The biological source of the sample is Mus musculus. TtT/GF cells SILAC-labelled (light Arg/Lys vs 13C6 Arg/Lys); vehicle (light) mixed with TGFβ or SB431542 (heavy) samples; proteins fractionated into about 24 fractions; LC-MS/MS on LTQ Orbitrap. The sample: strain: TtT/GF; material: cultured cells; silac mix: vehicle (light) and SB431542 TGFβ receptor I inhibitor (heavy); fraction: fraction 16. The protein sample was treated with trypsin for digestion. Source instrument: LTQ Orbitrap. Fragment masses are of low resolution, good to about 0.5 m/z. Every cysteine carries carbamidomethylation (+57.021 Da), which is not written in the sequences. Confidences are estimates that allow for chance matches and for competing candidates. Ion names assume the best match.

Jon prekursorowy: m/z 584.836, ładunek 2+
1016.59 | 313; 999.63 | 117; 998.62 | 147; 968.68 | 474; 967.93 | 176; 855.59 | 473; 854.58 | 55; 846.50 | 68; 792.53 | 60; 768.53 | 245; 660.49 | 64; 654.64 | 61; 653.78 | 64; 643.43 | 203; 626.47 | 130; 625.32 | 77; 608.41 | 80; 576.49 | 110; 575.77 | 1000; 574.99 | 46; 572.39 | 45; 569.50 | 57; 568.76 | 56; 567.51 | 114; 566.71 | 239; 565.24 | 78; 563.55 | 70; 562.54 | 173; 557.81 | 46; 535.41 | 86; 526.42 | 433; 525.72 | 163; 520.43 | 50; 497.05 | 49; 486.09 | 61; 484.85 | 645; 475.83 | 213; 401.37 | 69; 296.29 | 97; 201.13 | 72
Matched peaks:
526.42: y4
768.53: y6 +NQ
855.59: y7 +S
968.68: y8 +L
484.85: y8^2
535.41: y9^2 +T
201.13: b2 +VT
401.37: b4 +LS
643.43: b6 +NQ
1016.59: b9 +PYI
475.83: y8-H2O^2
296.29: b3-H2O
625.32: b6-H2O
626.47: b6-NH3
998.62: b9-H2O
575.77: prec-H2O^2
Top candidate: VTLSNQPYIK(+6)
Probability correct: 99%
Other candidates: none
Chemical formula: C47[13C]6H87N13O16 | Intensity explained: 69% | Backbone bonds with an ion: 6 of 9 | Protein: Thy-1 membrane glycoprotein (Thy1, P01831) | Protein's organism: Mus musculus | Neutral mass: 1167.657 Da | Residues the ladder does not order: N5-Q6, P7-I9